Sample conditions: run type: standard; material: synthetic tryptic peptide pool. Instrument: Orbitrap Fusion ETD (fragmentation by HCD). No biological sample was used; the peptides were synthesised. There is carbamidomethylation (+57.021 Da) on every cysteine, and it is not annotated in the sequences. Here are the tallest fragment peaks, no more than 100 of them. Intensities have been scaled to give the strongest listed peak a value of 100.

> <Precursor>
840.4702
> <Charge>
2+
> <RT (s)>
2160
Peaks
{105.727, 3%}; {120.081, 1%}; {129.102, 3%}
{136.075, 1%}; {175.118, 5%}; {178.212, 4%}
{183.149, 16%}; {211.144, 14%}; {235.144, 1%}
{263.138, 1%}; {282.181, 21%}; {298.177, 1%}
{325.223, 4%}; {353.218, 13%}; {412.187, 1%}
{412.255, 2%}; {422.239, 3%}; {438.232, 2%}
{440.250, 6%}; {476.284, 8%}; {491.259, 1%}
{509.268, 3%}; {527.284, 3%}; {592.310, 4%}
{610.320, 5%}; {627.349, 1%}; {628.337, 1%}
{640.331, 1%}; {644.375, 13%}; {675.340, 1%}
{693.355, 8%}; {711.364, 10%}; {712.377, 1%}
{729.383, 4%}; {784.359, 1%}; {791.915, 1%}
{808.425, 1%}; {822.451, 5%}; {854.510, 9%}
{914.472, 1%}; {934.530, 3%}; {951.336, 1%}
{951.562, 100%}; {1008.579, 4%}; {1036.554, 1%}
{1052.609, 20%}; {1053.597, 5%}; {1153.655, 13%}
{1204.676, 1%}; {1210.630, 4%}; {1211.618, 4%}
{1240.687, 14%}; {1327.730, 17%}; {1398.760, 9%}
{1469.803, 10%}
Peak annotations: 175.118 = y1 +R, 644.375 = y6, 854.510 = y8 +PL, 951.562 = y9 +P, 476.284 = y9^2, 1052.609 = y10 +T, 1153.655 = y11 +T, 1240.687 = y12 +S, 1327.730 = y13 +S, 1398.760 = y14 +A, 1469.803 = y15 +A, 211.144 = b2 +PL, 282.181 = b3 +A, 353.218 = b4 +A, 440.250 = b5 +S, 527.284 = b6 +S, 628.337 = b7 +T, 729.383 = b8 +T, 627.349 = y6-NH3, 934.530 = y9-NH3, 422.239 = b5-H2O, 509.268 = b6-H2O, 610.320 = b7-H2O, 711.364 = b8-H2O, 808.425 = b9-H2O, 183.149 = a2, 325.223 = a4, 412.255 = a5, 298.177 = int. LPS, 712.377 = b8-H2O+i, 1053.597 = y10+i
Peptide: PLAASSTTPPLPSSVVR
Certainty: very strong
Modified residues: none; Stretches of unproven order: P1-L2, P10-L11, P12-V16